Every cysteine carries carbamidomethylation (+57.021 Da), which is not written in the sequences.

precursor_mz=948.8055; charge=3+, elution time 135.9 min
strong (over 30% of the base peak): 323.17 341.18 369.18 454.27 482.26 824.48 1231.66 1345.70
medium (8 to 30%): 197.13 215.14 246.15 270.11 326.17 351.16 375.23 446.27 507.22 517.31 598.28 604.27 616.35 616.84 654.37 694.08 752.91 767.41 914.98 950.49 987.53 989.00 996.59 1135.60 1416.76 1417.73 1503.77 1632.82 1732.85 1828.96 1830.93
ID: (-17.03)-QGTVIAGGSDFPVESANPFYGLHAAVTR (confident, 99%)
PTMs: cyclisation to pyroglutamate on the N-terminus
Chemical formula: C128H190N34O40
Mass error: +2.4 ppm
Share of listed intensity explained: 75%
Bonds covered: 15 of 27
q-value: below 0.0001
Protein match: Metal-dependent amidohydrolase with the TIM-barrel fold (Rmet_4653, Q1LEB1)
Taxon: Cupriavidus metallidurans
Observed mass: 2843.395 Da
Matched peaks:
* 197.13 = int(PV)
* 270.11 = b3
* 326.17 = int(PVE)
* 341.18 = a4
* 351.16 = b4-H2O
* 369.18 = b4
* 375.23 = y3
* 446.27 = y4
* 454.27 = a5
* 482.26 = b5
* 517.31 = y5
* 598.28 = int(PVESAN)
* 654.37 = y6
* 824.48 = y8
* 914.98 = y17^2+
* 987.53 = y9
* 1231.66 = y11
* 1345.70 = y12
* 1416.76 = y13
* 1503.77 = y14
* 1632.82 = y15
* 1828.96 = y17

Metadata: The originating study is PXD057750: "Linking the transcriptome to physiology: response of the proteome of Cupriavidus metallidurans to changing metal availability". The sample derives from Cupriavidus metallidurans CH34. Recorded for this sample: medium: Tris-buffered mineral salt medium with sodium gluconate. The protease used was trypsin. Mass spectrometer: Orbitrap Exploris 480. Fragmentation method: HCD.